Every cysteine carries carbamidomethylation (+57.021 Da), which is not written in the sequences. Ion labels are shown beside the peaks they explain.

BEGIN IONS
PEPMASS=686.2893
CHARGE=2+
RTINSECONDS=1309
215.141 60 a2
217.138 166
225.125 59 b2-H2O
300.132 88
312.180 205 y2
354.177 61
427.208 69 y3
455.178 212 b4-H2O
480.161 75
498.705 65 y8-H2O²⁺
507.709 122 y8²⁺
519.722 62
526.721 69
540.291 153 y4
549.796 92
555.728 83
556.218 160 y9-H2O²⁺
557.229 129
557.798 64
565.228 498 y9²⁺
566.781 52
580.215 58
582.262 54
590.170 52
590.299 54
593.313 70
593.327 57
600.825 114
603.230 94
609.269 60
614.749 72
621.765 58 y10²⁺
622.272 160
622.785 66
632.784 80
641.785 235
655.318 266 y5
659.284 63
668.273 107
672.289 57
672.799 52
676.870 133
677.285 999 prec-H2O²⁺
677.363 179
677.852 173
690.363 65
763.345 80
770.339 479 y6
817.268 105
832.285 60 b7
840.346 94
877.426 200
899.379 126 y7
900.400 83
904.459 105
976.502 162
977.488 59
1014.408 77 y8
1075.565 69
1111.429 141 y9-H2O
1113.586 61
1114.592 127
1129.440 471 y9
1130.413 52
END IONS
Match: ELDDEDDLDHR - 99%
Modified residues: none
Formula: C54H82N16O26
Calculated mass: 1370.5586 Da
Precursor error: +4.0 ppm
Explained intensity: 50%
Bonds covered: 9 of 10
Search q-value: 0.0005
Order not fixed by the main ion series: H10-R11

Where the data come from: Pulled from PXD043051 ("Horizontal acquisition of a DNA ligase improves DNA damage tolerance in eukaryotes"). The sample is from Adineta vaga. Recorded for this sample: material: whole animal soluble protein extract. Cleavage enzyme: trypsin. The mass spectrometer used for acquisition was timsTOF Pro.